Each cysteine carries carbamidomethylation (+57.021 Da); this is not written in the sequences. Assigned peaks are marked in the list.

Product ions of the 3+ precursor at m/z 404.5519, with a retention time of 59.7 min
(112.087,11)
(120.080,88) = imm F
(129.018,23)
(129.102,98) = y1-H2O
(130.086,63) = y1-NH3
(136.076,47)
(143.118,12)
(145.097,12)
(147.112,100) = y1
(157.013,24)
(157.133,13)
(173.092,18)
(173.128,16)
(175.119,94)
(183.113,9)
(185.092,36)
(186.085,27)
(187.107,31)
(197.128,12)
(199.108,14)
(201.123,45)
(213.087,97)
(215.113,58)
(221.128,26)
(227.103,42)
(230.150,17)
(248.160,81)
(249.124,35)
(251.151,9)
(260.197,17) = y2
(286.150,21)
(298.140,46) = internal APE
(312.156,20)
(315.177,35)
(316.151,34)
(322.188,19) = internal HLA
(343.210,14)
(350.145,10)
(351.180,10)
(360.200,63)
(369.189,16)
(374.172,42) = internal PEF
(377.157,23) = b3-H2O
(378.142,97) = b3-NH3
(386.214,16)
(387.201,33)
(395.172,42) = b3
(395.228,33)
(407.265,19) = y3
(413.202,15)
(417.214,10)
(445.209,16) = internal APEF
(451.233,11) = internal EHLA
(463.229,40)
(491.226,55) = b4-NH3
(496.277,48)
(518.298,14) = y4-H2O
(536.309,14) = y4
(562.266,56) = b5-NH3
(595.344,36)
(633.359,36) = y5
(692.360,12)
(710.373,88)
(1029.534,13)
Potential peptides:
1. QEHLAPEFLK | confident
Formula: C56H86N14O16
Mass error: -0.6 ppm
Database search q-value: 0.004
Precursor neutral mass: 1210.634 Da
Order taken from the database: Q1-H3, L4-A5

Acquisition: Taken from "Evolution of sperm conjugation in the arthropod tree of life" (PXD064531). The proteins were cleaved with trypsin. The measurements were made on Orbitrap Fusion Lumos.